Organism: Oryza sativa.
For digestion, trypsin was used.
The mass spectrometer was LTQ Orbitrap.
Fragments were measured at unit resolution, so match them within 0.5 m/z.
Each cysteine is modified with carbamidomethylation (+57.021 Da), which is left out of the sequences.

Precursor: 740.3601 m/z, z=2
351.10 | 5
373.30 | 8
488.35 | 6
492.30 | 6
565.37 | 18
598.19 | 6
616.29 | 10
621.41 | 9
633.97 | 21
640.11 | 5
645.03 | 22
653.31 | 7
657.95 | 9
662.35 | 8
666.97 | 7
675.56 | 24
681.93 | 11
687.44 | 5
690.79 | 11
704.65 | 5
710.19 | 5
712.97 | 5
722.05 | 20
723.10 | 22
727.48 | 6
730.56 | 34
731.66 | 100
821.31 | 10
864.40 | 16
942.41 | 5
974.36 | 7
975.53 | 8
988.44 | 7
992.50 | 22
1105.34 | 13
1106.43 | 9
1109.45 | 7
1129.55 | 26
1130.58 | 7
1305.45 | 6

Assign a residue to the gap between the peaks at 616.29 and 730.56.
The distance between the peaks is 114.27, which fits the residue mass of asparagine (N), 114.04.

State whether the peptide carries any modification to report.
No, there is none to report.

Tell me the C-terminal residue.
Arginine, R.

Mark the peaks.
351.10,b4
492.30,y4
565.37,y9²⁺
598.19,b6-H2O
616.29,b6
621.41,y5
633.97,y10²⁺
662.35,y11²⁺
681.93,y12-H2O²⁺
690.79,y12²⁺
730.56,b7
731.66,parent-H2O²⁺
864.40,y7
974.36,y8-H2O
975.53,y8-NH3
988.44,b9
992.50,y8
1129.55,y9
1130.58,y9+i

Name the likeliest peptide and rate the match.
VGGHHQNEEFAVR (99%)

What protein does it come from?
Histone deacetylase complex subunit SAP18 (Os02g0122000, A3A2K7), residues 50 to 62.

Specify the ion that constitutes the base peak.
m/z: 731.66 | Ion: parent-H2O²⁺ | Description: the whole peptide after loss of water

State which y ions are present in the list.
y4, y5, y7, y8, y9, y10, y11 and y12.